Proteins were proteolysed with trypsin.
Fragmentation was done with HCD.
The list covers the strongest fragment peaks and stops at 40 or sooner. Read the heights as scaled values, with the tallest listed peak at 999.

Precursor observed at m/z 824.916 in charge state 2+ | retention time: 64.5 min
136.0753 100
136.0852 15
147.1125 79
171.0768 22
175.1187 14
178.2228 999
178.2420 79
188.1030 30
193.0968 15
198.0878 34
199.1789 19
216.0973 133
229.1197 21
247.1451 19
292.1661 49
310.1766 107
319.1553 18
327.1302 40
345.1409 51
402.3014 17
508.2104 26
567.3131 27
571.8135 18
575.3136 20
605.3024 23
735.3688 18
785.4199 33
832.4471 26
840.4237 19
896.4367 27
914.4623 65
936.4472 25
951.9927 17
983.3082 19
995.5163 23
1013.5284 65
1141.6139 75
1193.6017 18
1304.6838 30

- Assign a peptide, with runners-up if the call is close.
  NTEYKVEAFSAVYK
Confidence in the match: confident, 99%

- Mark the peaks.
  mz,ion
216.0973,b2
310.1766,y2
136.0753,Y immonium
147.1125,y1
1141.6139,y10
914.4623,y8
1013.5284,y9
345.1409,b3
292.1661,y2-H2O
327.1302,b3-H2O
198.0878,b2-H2O
785.4199,y7
188.1030,a2
1304.6838,y11
567.3131,y5
508.2104,b4
995.5163,y9-H2O
735.3688,b6